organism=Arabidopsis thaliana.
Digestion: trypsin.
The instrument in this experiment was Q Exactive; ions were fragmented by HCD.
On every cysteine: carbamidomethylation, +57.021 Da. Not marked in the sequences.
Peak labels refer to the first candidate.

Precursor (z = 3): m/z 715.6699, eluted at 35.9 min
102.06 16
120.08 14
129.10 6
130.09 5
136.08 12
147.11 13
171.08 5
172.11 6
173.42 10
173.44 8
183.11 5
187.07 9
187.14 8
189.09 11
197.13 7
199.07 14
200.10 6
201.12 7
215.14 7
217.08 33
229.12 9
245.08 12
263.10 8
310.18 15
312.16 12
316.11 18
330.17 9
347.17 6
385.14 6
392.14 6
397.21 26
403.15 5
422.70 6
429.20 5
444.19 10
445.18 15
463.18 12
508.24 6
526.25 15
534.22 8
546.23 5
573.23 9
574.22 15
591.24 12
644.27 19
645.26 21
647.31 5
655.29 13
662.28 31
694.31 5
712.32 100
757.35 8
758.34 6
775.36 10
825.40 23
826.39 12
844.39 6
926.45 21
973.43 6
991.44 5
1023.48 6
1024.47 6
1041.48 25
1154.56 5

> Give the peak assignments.
712.32 y(6); 217.08 int SE; 662.28 b(6); 397.21 y(3); 1041.48 y(9); 825.40 y(7); 645.26 b(6)-NH3; 926.45 y(8); 644.27 b(6)-H2O; 316.11 int DEA; 102.06 immonium E; 526.25 y(4); 574.22 b(5)-NH3; 445.18 b(4)-NH3; 310.18 y(2); 120.08 immonium F; 199.07 int SE-H2O; 655.29 y(5); 147.11 y(1); 136.08 immonium Y; 245.08 int DE; 463.18 int AFDE; 591.24 b(5); 189.09 int SE-CO; 444.19 b(4)-H2O; 775.36 b(7); 573.23 b(5)-H2O; 229.12 int LD; 187.07 int GE; 187.14 int TL-CO; 757.35 b(7)-H2O; 263.10 int FD; 201.12 int IS; 215.14 int TL; 197.13 int TL-H2O; 844.39 b(8)-H2O; 392.14 int FDE; 973.43 y(17) 2+; 508.24 y(4)-H2O; 758.34 b(7)-NH3; 347.17 b(3); 172.11 a(2); 200.10 b(2); 129.10 y(1)-H2O; 183.11 int IS-H2O; 130.09 y(1)-NH3; 694.31 y(6)-H2O; 429.20 int DEAI; 1154.56 y(10); 991.44 b(9); 403.15 int GEES

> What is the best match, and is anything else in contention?
QAFDEAISELDTLGEESYK, probability 0.99